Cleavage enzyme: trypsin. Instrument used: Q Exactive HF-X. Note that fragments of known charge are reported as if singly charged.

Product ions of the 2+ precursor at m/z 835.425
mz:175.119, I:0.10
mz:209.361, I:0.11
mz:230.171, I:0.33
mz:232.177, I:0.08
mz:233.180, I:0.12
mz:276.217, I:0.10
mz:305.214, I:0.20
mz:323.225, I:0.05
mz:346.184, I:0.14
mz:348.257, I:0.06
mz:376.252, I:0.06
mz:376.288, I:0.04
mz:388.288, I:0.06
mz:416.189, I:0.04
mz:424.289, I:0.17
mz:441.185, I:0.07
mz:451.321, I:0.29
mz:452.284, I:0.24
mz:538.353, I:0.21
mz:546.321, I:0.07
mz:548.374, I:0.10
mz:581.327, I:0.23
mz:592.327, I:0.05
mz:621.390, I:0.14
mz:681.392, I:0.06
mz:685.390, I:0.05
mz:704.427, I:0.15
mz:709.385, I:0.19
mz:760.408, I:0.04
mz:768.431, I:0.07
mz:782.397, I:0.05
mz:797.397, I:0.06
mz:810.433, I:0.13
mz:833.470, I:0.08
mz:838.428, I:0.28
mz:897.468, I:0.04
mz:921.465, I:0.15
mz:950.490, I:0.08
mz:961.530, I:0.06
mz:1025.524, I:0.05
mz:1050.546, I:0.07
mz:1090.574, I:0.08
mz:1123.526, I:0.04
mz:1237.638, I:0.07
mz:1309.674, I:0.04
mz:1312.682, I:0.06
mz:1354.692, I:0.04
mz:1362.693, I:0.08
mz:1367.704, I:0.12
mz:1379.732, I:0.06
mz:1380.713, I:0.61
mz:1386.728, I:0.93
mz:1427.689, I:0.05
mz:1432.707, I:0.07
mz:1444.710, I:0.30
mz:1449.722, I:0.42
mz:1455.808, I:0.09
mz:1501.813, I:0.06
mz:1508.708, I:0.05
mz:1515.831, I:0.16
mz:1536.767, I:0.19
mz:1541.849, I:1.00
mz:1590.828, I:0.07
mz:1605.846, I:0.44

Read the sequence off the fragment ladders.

Precursor m/z 835.425, charge 2+, neutral mass 1668.835 Da.

y ladder (C-terminus first), start = water + proton (19.018):
y1 451.321: +432.303 = K(+304.21)
y2 538.353: +87.032 = S
y3 685.390: +147.037 = M(+15.99)
Mass difference, last y ion to MH+: 984.45 = a gap of unknown composition

From the N-terminus, the b series, with one proton (1.007) as its origin:
b1 452.284: +451.277 = F with the terminal +304.21
b2 581.327: +129.043 = E
b3 709.385: +128.058 = Q
b4 838.428: +129.043 = E

The complement of y 685.390 lies 147.03 from b 838.428: M(+15.99)

Matched to (+304.21)-FEQEM(+15.99)M(+15.99)SK(+304.21), 1668.835 Da calc.

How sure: 0.99
Peaks accounted for: 305.214 [cleaved tag], 424.289 [a1], 451.321 [y1], 452.284 [b1], 538.353 [y2], 581.327 [b2], 621.390 [y3-CH4SO], 681.392 [a3], 685.390 [y3], 709.385 [b3], 768.431 [y4-CH4SO], 810.433 [a4], 838.428 [b4], 897.468 [y5-CH4SO], 921.465 [b5-CH4SO], 1025.524 [y6-CH4SO]